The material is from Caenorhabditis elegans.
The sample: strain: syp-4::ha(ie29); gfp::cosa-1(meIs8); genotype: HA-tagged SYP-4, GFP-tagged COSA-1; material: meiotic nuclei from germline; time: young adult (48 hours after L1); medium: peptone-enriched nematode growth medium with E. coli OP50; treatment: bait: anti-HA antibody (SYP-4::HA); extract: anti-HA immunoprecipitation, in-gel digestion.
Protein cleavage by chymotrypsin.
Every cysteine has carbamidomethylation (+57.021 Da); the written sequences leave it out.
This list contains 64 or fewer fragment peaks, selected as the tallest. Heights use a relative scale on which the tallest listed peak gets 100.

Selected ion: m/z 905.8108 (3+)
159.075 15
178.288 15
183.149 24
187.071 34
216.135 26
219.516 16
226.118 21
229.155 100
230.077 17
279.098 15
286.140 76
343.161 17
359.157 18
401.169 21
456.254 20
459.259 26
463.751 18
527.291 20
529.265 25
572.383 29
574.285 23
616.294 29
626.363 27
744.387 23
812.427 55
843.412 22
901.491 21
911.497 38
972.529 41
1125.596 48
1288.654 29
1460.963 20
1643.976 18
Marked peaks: 229.155: y(2) +PL | 572.383: y(5) +KSK | 901.491: y(8) +VDD | 972.529: y(9) +A | 187.071: b(2) +GE | 286.140: b(3) +V | 812.427: b(8) | 911.497: b(9) +V | 456.254: b(9)++ | 1125.596: b(11) +VD | 1288.654: b(12) +Y | 159.075: a(2) | 216.135: internal KS | 230.077: internal DN | 279.098: internal DY | 343.161: internal IDN | 359.157: internal DDK | 401.169: internal AVDD | 459.259: internal DKSK
Leading candidate: GEVVKGQNVVDYIDNLAVDDKSKPL
Assignment confidence: fairly confident, 90%
Modifications: none
Calculated mass: 2714.4127 Da
Share of listed intensity explained: 68%
Cleavages seen: 10 of 24
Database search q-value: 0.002
Taxon: Caenorhabditis elegans
Observed mass: 2714.411 Da
Residues whose order the peaks leave open: G1-E2, V4-N8, V10-D11, I13-L16, V18-D20, K21-K23, P24-L25